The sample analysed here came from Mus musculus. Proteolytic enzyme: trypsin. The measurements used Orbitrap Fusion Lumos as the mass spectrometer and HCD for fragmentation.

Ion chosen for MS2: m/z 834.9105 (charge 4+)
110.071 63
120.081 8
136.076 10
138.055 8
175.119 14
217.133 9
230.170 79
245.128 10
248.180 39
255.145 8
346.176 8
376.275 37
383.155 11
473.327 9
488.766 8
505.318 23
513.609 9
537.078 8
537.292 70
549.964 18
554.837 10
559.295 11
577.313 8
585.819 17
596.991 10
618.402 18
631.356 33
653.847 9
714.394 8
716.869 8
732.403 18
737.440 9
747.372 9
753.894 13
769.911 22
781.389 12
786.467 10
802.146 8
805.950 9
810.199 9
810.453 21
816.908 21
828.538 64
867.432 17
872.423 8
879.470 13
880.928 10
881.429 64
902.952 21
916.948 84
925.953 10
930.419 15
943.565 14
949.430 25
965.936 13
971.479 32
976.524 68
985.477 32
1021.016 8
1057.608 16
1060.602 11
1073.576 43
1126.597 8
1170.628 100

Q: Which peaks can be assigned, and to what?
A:
175.119 y1 +R
631.356 y5
732.403 y6 +T
879.470 y7 +F
976.524 y8 +P
488.766 y8++
1073.576 y9 +P
537.292 y9++
1170.628 y10 +P
585.819 y10++
747.372 b5
949.430 b7 +SD
653.847 b8++ +K[TMT6plex]
930.419 b13++
965.936 b14++ +A
255.145 y2-NH3
714.394 y6-H2O
716.869 b10-H3PO4++
781.389 b11-H3PO4++
816.908 b12-H3PO4++
881.429 b13-H3PO4++
916.948 b14-H3PO4++
985.477 b15-H3PO4++
217.133 internal PF-CO
245.128 internal PF
346.176 internal PFT
110.071 imm. H
120.081 imm. F
136.076 imm. Y
230.170 cleaved tag

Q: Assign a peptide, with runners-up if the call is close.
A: [TMT6plex]-TEESASDK[TMT6plex]GS[Phospho]EAEAHVPPPFTPYVPR
Estimated confidence: probable
Alternative assignments: [TMT6plex]-T[Phospho]EESASDK[TMT6plex]GSEAEAHVPPPFTPYVPR (outside chance)
These differ only in where the modification sits.

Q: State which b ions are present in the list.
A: b5, b7, b8, b13 and b14.

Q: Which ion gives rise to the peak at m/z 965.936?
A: The identity of the m/z 965.936 peak is b14++: the first 14 residues (TEESASDKGSEAEA), charge 2+.

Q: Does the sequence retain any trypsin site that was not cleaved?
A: The number of missed sites is 1: after K8.